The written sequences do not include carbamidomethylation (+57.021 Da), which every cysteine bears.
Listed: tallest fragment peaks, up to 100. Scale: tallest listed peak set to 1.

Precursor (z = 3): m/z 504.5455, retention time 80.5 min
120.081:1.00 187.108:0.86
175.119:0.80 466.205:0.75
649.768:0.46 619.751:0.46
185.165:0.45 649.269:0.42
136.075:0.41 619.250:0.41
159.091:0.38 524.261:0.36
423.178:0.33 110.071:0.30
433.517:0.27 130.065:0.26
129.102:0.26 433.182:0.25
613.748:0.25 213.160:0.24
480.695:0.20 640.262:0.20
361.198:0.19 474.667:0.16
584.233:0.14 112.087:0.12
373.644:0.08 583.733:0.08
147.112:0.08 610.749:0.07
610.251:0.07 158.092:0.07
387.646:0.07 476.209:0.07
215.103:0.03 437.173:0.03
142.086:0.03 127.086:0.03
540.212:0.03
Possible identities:
* DVAFAPYGEYWR with a calcium ion in place of two protons (+37.947 Da) (unlocalised), fairly confident
Neutral mass: 1510.615 Da
Annotation: 112.087 immonium R-NH3, 120.081 immonium F, 136.075 immonium Y, 158.092 y1-NH3, 159.091 immonium W, 175.119 y1, 187.108 a2, 215.103 b2, 361.198 y2, 433.182 y10+++, 433.517 y10+++ 13C, 466.205 y11+++, 524.261 y3, 540.212 y8++, 613.748 y9++, 640.262 y10-H2O++, 649.269 y10++, 649.768 y10++ 13C

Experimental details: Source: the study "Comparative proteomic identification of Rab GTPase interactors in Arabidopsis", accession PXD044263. Organism of origin: Arabidopsis thaliana. Sample details: strain: Col-0; material: roots; treatment: naphthyl acetic acid; dose: 5 µM; time: 3 days after treatment (17 days growth); medium: 0.3x Murashige and Skoog, 1% sucrose, liquid; extract: anti-GFP co-immunoprecipitation of crosslinked microsomes. The peptides result from digestion with trypsin. Measured on Q Exactive.